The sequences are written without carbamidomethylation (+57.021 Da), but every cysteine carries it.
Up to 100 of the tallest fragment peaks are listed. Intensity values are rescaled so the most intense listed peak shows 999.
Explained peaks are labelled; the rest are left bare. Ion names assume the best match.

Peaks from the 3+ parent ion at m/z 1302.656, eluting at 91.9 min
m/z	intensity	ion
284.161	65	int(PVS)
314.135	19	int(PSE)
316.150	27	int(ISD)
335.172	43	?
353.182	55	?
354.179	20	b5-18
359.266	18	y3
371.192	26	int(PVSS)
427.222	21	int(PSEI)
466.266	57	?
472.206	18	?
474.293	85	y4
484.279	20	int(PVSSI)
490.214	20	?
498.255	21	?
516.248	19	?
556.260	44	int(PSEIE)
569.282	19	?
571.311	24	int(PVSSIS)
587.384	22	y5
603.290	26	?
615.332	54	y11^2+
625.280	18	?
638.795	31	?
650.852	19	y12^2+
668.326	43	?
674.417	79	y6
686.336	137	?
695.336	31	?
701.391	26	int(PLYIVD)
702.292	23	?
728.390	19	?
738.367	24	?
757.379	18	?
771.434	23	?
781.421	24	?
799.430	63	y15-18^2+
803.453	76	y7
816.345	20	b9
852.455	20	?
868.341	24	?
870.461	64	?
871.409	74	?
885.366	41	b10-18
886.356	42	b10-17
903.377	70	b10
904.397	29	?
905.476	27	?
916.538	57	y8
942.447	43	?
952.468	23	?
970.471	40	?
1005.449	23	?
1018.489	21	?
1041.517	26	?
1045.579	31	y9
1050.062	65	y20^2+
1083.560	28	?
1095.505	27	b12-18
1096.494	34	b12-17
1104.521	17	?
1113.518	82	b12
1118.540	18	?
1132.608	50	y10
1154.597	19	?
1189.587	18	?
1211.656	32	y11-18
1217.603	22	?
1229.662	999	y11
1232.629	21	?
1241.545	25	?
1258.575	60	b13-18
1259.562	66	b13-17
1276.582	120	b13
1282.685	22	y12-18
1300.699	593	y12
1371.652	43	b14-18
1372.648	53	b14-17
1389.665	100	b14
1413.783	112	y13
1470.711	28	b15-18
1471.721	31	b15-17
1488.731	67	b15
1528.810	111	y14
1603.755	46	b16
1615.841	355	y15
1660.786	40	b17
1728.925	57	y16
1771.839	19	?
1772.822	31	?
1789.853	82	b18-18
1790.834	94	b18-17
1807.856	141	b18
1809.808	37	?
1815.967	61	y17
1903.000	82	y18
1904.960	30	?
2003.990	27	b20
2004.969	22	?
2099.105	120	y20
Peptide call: GGGSLSQDNSPLYIVDGFPVSSISDIAPSEIESIDVLK
Assignment confidence: high, 99%
Mods: none
Matched intensity: 77%
Cleavages seen: 25 of 37
From protein: Outer membrane protein (PBR_0606, D8DZK0)
Observed mass: 3904.946 Da
Stretches of unproven order: G1-N9, P11-L12, P19-V20, V36-K38

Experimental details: The sample is from Segatella baroniae B14. Sample conditions: strain: B14; material: cells; medium: M2-B. The digest was prepared with trypsin. Instrument used: Q Exactive HF. Fragmentation used: HCD.